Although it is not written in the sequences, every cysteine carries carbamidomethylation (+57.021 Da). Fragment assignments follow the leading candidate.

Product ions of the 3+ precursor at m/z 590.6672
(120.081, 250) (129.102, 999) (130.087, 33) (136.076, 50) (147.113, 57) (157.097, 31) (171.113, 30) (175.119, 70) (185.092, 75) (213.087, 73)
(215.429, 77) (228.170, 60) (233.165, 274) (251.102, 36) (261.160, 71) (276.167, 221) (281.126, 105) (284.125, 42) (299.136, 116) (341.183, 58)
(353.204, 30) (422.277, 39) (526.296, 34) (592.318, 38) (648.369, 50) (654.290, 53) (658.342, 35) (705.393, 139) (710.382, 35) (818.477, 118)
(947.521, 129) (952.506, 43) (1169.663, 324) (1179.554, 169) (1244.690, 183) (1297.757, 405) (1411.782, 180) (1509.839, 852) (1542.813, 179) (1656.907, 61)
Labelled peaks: 147.113 = y1 | 422.277 = y3 | 648.369 = y5 | 705.393 = y6 | 353.204 = y6++ | 818.477 = y7 | 947.521 = y8 | 1244.690 = y11 | 1542.813 = y14 | 228.170 = b2 | 526.296 = b5 | 710.382 = b7 | 952.506 = b9 | 129.102 = y1-H2O | 130.087 = y1-NH3 | 281.126 = PSN-H2O internal | 284.125 = GPE internal | 299.136 = PSN internal | 120.081 = imm F
Putative peptide: VKPSNPSIELGPEFKK (prob. 99%)
Precursor error: +4.2 ppm
Bonds covered: 9 of 15
Species: Brachypodium distachyon
Observed mass: 1768.980 Da
Order not fixed by the main ion series: V1-K2, P3-N5, P6-S7, P12-E13, F14-K15

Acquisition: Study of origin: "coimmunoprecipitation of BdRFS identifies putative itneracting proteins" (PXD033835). organism=Brachypodium distachyon. The sample: material: leaf; health: healthy; extract: co-immunoprecipitation eluate, in-gel trypsin digest. Cleavage enzyme: trypsin. Acquisition was done on Q Exactive HF. Where isotope peaks gave a fragment's charge, it was converted to its singly charged m/z.